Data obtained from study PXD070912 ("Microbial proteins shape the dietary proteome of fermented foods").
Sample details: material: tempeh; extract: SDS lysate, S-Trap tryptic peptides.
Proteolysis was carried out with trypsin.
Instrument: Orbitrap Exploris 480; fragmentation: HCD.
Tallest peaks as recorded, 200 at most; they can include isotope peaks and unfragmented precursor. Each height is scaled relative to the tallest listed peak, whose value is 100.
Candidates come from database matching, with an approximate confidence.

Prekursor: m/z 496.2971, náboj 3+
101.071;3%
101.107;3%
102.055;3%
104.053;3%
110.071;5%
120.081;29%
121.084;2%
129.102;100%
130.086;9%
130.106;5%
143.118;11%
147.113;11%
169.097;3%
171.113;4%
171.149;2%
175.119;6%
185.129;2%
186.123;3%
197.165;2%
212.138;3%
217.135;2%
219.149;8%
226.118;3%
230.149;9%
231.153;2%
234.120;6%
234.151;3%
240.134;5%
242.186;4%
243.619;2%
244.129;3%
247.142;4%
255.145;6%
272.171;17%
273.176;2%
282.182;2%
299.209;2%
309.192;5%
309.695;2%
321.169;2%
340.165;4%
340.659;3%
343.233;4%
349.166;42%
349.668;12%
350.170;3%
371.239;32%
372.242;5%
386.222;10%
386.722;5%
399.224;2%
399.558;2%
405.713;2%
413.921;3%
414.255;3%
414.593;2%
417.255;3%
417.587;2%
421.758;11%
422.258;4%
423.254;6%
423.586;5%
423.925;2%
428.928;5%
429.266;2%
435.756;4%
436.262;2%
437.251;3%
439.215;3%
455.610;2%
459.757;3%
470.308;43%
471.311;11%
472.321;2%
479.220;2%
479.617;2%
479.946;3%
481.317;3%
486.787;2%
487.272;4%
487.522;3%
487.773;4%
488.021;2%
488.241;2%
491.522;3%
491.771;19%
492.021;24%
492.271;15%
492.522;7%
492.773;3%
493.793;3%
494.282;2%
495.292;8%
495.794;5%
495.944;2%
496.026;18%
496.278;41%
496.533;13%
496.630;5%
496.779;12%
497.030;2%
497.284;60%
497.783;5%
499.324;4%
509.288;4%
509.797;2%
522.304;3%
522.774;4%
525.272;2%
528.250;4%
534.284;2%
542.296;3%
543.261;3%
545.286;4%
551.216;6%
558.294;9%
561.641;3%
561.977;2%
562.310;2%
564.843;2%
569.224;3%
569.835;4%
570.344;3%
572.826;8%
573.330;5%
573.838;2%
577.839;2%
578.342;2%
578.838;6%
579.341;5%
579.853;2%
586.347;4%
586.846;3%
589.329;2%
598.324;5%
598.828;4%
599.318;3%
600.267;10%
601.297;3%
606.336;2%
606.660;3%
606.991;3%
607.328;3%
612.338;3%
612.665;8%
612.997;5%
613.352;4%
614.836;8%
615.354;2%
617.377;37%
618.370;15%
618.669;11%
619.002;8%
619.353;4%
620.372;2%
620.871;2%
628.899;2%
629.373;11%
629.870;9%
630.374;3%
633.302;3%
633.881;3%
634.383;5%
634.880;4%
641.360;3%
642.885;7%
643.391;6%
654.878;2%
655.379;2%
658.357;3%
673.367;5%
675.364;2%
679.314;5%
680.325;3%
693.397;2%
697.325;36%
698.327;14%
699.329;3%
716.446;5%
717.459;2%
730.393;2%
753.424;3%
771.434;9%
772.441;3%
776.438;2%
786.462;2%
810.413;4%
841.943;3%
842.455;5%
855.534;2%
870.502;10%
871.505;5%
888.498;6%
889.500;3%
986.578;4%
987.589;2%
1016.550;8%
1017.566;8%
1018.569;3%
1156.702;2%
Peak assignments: 175.119 is y1 +R, 272.171 is y2 +P, 371.239 is y3 +V, 186.123 is y3++, 470.308 is y4 +V, 617.377 is y5 +F, 309.192 is y5++, 716.446 is y6 +V, 888.498 is y8 +GD, 1016.550 is y9 +Q, 572.826 is y10++ +K, 629.373 is y11++ +I, 230.149 is b2 +TK, 343.233 is b3 +I, 771.434 is b7, 386.222 is b7++, 870.502 is b8 +V, 435.756 is b8++, 1017.566 is b9 +F, 509.288 is b9++, 255.145 is y2-NH3, 212.138 is b2-H2O, 753.424 is b7-H2O, 101.071 is imm(Q), 101.107 is imm(K), 120.081 is imm(F), 121.084 is imm(F) iso1, 231.153 is b2 iso1, 273.176 is y2 iso1, 309.695 is y5++ iso1, 372.242 is y3 iso1, 386.722 is b7++ iso1, 471.311 is y4 iso1, 573.330 is y10++ iso1, 629.870 is y11++ iso1, 630.374 is y11++ iso2, 772.441 is b7 iso1, 871.505 is b8 iso1, 889.500 is y8 iso1, 1018.569 is b9 iso1
Sequence: TKIKQGDVFVVPR (confidence 0.99)
Mods: none | Chemical formula: C68H115N19O18 | Calculated mass: 1485.8667 Da | Matched intensity: 27% | Neutral mass: 1485.869 Da | Order not fixed by the main ion series: T1-K2, G6-D7